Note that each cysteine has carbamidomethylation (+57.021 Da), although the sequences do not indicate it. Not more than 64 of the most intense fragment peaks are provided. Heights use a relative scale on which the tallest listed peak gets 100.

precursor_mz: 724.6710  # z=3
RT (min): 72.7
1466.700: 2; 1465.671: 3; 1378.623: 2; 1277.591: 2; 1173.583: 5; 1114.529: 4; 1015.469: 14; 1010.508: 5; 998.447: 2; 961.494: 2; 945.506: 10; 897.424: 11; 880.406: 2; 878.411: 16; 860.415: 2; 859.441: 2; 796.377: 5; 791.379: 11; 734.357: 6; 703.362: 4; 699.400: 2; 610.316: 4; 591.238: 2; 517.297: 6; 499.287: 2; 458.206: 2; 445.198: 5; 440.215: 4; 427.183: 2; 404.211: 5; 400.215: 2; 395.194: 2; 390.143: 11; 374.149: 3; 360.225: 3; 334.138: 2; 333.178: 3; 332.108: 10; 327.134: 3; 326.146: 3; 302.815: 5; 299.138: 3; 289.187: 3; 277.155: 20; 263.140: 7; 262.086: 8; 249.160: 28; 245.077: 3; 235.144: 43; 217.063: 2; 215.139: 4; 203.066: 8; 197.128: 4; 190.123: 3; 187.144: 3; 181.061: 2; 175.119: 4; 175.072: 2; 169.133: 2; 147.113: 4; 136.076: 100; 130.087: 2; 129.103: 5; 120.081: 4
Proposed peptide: YVSDELSTYVHSGPGNQYR, almost certain, 99%
Mods: none; Chemical formula: C95H138N26O33; Monoisotopic mass: 2170.9920 Da; Precursor error: -0.4 ppm; Matched intensity: 53%; Cleavages seen: 10 of 18; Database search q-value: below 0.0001; Organism: Proteus mirabilis; Measured neutral mass: 2170.991 Da; Residues whose order the peaks leave open: Y1-V2, S3-L6, P14-Y18
Labelled peaks: 136.076 [immonium Y]; 175.072 [SD-CO internal]; 175.119 [y1]; 203.066 [SD internal]; 235.144 [a2]; 245.077 [DE internal]; 263.140 [b2]; 326.146 [GPGN internal]; 332.108 [SDE internal]; 734.357 [y6]; 791.379 [y7]; 860.415 [y8-H2O]; 878.411 [y8]; 998.447 [y9-NH3]; 1015.469 [y9]; 1114.529 [y10]; 1277.591 [y11]; 1378.623 [y12]; 1465.671 [y13]
Another precursor seems to contribute: IYYITADSYAAAK, charge 2, m/z 725.37; its peaks: 147.113 [y1]; 277.155 [b2]; 289.187 [y3]; 360.225 [y4]; 440.215 [b3]; 610.316 [y6]; 796.377 [y8]; 897.424 [y9]; 1010.508 [y10]; 1173.583 [y11]

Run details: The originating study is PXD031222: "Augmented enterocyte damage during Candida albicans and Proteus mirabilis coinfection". The study's record names Candida albicans and Proteus mirabilis HI4320. The sample: strain: HI4320; medium: KBM cell culture medium; treatment: none (unconditioned medium); time: 5 h. Proteolysis: trypsin. The data come from Q Exactive HF.